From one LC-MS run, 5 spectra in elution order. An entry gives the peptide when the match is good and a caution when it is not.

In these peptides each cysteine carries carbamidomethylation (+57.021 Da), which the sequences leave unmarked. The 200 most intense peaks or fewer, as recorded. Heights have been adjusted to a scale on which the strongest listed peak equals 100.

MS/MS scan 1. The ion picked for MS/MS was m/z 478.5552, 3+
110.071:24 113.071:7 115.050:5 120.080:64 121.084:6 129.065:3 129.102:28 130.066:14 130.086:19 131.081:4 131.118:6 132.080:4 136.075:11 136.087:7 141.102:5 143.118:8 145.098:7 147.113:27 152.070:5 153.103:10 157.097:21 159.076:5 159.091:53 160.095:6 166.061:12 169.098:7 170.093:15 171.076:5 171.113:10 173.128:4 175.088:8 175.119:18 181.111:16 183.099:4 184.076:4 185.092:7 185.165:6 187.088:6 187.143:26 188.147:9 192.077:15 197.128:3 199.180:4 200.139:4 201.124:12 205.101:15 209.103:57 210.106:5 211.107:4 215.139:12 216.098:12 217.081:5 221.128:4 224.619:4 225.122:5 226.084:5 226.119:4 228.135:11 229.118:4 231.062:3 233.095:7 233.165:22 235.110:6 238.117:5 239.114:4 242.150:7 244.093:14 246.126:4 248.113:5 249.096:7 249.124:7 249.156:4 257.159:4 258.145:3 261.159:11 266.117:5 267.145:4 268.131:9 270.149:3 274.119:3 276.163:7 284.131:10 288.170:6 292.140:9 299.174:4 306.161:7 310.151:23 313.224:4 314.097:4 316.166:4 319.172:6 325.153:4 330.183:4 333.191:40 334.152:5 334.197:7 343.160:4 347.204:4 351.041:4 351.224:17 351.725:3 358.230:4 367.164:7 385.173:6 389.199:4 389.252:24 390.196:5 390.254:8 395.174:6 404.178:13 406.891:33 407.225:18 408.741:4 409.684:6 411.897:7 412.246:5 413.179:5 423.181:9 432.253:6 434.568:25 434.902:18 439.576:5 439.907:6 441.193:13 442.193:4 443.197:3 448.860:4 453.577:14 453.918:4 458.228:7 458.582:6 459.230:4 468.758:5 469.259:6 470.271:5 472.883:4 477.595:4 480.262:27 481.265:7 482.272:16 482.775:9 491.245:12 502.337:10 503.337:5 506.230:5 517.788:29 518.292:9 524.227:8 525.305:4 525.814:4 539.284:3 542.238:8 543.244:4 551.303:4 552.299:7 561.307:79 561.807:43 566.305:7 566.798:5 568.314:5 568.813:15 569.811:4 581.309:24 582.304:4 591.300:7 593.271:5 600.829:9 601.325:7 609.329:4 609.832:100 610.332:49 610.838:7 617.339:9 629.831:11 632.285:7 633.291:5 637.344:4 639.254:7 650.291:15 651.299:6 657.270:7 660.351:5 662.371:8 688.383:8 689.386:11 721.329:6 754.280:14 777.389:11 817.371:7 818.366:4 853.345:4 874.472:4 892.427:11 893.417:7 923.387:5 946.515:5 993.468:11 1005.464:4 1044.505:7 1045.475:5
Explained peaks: 110.071: immonium H, 120.080: immonium F, 121.084: immonium F isotope, 129.102: y1-H2O, 130.086: y1-NH3, 147.113: y1, 159.091: immonium W, 160.095: immonium W isotope, 181.111: a2, 209.103: b2, 210.106: b2 isotope, 292.140: b3-H2O, 310.151: b3, 314.097: internal TDD[-18.0106], 316.166: y2-NH3, 333.191: y2, 334.197: y2 isotope, 389.199: y6 2+, 423.181: b4-H2O, 441.193: b4, 442.193: b4 isotope, 472.883: parent-NH3 3+, 480.262: y3, 481.265: y3 isotope, 524.227: b5-H2O, 542.238: b5, 543.244: b5 isotope, 581.309: y4, 639.254: b6-H2O, 657.270: b6, 662.371: y5-H2O, 754.280: b7, 777.389: y6, 853.345: b8, 892.427: y7, 993.468: y8
Candidate: AHTMTDD[-18.0106]VTFWK 75% / AHTMTD[-18.0106]DVTFWK 10%
The site of the modification is ambiguous.

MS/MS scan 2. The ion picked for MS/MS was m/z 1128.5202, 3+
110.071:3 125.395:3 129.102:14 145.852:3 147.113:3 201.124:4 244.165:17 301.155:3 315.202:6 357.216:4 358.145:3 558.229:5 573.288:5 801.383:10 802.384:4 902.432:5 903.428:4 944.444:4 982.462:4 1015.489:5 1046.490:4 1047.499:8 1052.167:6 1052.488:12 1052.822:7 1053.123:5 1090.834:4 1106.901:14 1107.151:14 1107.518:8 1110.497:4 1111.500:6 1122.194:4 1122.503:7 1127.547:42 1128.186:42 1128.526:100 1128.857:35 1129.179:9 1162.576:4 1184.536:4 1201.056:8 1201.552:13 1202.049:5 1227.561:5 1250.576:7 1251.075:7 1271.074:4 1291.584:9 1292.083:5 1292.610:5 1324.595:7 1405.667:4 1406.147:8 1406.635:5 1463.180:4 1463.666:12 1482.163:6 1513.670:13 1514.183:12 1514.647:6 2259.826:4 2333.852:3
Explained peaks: 129.102: y1-H2O, 147.113: y1, 201.124: a2, 244.165: y2, 315.202: y3, 357.216: b3, 358.145: internal PME, 573.288: b5, 801.383: y7, 802.384: y7 isotope, 902.432: y8, 903.428: y8 isotope, 982.462: b8, 1046.490: b18 2+, 1047.499: y18 2+, 1122.194: parent-H2O 3+, 1122.503: parent-NH3 3+, 1128.186: parent 3+, 1128.526: parent 3+ isotope, 1128.857: parent 3+ 2nd isotope, 1162.576: y10, 1184.536: b20 2+, 1201.056: y21 2+, 1201.552: y21 2+ isotope, 1202.049: y21 2+ 2nd isotope, 1250.576: y22 2+, 1251.075: y22 2+ isotope, 1291.584: b22 2+, 1292.083: b22 2+ isotope, 1405.667: b24 2+, 1463.180: y25 2+, 1513.670: y26 2+, 1514.183: y26 2+ isotope
Candidate: IDKTDYM[+15.9949]VGSYGPRAEEYEFLTPMEEAPK as its M+1 isotope 99%
Modified residues: oxidation on M7
Elemental formula: C150H224N34O51S2
Monoisotopic mass: 3381.5421 Da

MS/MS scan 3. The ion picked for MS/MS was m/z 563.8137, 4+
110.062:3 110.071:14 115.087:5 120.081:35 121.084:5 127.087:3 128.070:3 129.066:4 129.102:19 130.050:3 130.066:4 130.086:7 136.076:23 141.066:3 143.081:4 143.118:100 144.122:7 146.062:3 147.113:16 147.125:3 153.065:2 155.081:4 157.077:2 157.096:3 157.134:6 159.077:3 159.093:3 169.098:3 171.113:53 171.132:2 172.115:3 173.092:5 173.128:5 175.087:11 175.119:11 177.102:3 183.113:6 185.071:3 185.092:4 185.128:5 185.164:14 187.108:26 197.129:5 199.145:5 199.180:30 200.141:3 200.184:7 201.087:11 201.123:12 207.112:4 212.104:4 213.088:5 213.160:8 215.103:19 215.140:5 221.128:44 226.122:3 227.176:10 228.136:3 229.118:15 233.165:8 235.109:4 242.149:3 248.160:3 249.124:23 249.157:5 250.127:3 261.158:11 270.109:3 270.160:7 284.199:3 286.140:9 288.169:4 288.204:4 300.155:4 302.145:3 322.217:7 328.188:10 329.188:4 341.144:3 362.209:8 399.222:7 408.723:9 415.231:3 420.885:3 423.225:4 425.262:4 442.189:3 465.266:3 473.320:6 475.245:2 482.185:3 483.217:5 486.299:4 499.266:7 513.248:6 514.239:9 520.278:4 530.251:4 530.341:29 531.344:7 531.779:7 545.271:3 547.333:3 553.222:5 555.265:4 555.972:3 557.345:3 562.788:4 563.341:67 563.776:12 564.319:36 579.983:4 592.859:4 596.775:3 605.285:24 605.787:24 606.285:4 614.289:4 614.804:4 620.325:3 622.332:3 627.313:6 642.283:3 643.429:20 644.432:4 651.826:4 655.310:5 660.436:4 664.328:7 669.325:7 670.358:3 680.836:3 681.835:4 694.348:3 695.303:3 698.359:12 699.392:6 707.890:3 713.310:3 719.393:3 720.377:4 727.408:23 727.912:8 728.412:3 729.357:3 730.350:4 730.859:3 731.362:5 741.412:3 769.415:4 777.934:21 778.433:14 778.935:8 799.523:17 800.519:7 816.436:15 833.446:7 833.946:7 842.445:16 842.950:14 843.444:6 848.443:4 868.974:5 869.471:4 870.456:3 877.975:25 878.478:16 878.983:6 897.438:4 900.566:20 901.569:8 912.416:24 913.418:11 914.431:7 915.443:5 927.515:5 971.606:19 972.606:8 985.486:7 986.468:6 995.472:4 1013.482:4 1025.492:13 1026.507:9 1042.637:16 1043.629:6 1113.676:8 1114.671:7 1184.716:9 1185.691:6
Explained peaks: 129.102: y1-H2O, 130.086: y1-NH3, 143.118: a2, 144.122: a2 isotope, 147.113: y1, 171.113: b2, 172.115: b2 isotope, 200.141: y3-NH3 2+, 228.136: internal IGG, 270.109: internal GT[-18.0106]E, 284.199: b3, 286.140: internal DVA, 300.155: internal VAE, 322.217: y6 2+, 328.188: internal VLD, 329.188: internal VLD isotope, 341.144: internal GT[-18.0106]EA, 399.222: b4, 473.320: y4, 486.299: y10 2+, 530.341: y5, 531.344: y5 isotope, 557.345: y12 2+, 592.859: y13 2+, 643.429: y6, 644.432: y6 isotope, 727.408: y16 2+, 727.912: y16 2+ isotope, 728.412: y16 2+ 2nd isotope, 769.415: y17-NH3 2+, 777.934: y17 2+, 778.433: y17 2+ isotope, 778.935: y17 2+ 2nd isotope, 799.523: y8, 800.519: y8 isotope, 833.446: y18-H2O 2+, 833.946: y18-H2O 2+ isotope, 842.445: y18 2+, 842.950: y18 2+ isotope, 843.444: y18 2+ 2nd isotope, 868.974: y19-H2O 2+, 869.471: y19-H2O 2+ isotope, 877.975: y19 2+, 878.478: y19 2+ isotope, 878.983: y19 2+ 2nd isotope, 900.566: y9, 901.569: y9 isotope, 927.515: y20 2+, 971.606: y10, 972.606: y10 isotope, 1042.637: y11, 1113.676: y12, 1114.671: y12 isotope, 1184.716: y13
Candidate: AVLDVAETGT[-18.0106]EAAAATGVIGGIRK 60% / AVLDVAETGTE[-18.0106]AAAATGVIGGIRK 25%
The site of the modification is ambiguous.

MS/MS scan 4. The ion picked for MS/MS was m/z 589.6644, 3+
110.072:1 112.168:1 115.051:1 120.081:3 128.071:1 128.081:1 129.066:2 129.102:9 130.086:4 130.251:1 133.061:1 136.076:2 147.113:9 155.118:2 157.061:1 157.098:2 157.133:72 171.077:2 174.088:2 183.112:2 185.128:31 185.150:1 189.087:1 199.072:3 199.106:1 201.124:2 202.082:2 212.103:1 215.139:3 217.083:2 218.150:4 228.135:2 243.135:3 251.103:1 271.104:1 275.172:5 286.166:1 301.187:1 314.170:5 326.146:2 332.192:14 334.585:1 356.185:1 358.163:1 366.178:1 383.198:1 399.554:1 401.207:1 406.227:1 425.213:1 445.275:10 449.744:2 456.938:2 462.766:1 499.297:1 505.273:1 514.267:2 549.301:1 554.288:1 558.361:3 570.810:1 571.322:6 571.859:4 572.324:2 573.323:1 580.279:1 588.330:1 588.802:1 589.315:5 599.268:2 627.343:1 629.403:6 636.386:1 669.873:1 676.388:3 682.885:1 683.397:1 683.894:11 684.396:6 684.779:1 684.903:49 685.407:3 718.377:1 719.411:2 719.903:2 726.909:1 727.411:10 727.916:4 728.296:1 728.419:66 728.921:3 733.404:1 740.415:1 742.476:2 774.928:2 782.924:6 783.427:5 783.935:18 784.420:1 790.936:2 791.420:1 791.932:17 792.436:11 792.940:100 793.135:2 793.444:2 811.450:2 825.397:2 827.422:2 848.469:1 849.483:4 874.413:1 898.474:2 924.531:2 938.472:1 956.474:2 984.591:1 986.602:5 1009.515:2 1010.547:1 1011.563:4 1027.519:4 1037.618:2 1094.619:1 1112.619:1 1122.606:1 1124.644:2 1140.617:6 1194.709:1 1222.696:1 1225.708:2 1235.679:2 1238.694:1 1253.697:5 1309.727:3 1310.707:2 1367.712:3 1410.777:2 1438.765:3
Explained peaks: -
Candidate: no reliable match

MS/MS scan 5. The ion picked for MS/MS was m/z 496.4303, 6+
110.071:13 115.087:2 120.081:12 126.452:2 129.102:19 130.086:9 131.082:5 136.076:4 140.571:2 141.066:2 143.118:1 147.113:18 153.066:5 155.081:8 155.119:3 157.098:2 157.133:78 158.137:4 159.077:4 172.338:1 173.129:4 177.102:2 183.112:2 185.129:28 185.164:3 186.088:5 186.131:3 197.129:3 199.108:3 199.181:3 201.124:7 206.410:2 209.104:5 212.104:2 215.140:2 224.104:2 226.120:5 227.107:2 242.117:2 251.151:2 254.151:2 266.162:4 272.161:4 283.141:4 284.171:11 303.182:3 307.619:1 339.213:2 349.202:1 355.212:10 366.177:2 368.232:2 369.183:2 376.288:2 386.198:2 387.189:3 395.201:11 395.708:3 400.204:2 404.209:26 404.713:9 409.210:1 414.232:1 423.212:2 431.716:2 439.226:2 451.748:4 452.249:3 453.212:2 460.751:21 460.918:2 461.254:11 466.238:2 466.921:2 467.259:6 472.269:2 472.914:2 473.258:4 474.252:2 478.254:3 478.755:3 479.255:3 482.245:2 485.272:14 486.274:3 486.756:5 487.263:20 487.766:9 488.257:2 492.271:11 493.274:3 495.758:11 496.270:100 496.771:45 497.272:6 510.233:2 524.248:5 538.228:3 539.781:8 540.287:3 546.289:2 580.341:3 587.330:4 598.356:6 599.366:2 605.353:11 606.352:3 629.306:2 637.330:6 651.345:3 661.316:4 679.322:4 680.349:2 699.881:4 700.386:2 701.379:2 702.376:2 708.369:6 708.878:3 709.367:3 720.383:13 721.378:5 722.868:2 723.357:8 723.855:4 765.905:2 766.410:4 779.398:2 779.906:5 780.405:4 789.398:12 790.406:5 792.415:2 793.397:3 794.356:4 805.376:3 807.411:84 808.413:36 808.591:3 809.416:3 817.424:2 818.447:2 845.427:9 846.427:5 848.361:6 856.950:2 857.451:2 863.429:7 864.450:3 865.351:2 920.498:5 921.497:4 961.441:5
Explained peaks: 110.071: immonium H, 129.102: y1-H2O, 130.086: y1-NH3, 141.066: internal S[-18.0106]A, 147.113: y1, 155.081: internal PG, 155.119: internal LS[-18.0106]-CO, 157.133: internal AL-CO, 158.137: internal AL-CO isotope, 173.129: internal LS-CO, 183.112: internal LS[-18.0106], 185.129: internal AL, 186.088: internal AN, 186.131: internal AL isotope, 199.108: b4-NH3 2+, 201.124: internal LS, 209.104: internal HA, 226.120: internal PGA, 251.151: internal HL, 254.151: internal ALS[-18.0106], 266.162: y2-H2O, 272.161: internal ALS, 284.171: y2, 303.182: y5 2+, 355.212: y3, 366.177: internal HLD, 387.189: internal ALSD, 395.201: y7-H2O 2+, 404.209: y7 2+, 404.713: y7 2+ isotope, 414.232: b4, 451.748: y8-H2O 2+, 452.249: y8-H2O 2+ isotope, 453.212: internal SDLH, 460.751: y8 2+, 461.254: y8 2+ isotope, 466.921: y14 3+, 467.259: b5-H2O, 485.272: b5, 486.274: b5 isotope, 487.263: y9-H2O 2+, 487.766: y9-H2O 2+ isotope, 488.257: b15 3+, 492.271: y4, 493.274: y4 isotope, 580.341: b6-H2O, 587.330: y11 2+, 598.356: b6, 605.353: y5, 606.352: y5 isotope, 651.345: y13 2+, 699.881: y14 2+, 700.386: y14 2+ isotope, 702.376: y6-H2O, 720.383: y6, 722.868: b15-H2O 2+, 723.357: b15-NH3 2+, 723.855: b15-NH3 2+ isotope, 766.410: b8-NH3, 779.398: b16-H2O 2+, 779.906: b16-NH3 2+, 780.405: b16-NH3 2+ isotope, 789.398: y7-H2O, 790.406: y7-H2O isotope, 807.411: y7, 808.413: y7 isotope, 809.416: y7 2nd isotope, 856.950: b18-NH3 2+, 857.451: b18-NH3 2+ isotope, 920.498: y8, 921.497: y8 isotope
Candidate: KVADALANAAGHLDDLPGALS[-18.0106]ALSDLHAHK 20% / KVADALANAAGHLD[-18.0106]DLPGALSALSDLHAHK 5% / KVADALANAAGHLDD[-18.0106]LPGALSALSDLHAHK 5%
The site of the modification is ambiguous.

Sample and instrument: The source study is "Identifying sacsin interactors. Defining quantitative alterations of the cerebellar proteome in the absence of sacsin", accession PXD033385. Species listed for the study: Homo sapiens and Mus musculus. Recorded for this sample: strain: C57BL/6; material: cerebellum; genotype: Sacs knockout; extract: whole tissue lysate (8 M urea); method: Orbitrap Exploris 480. Enzyme used for proteolysis: trypsin. Ion dissociation was performed by HCD.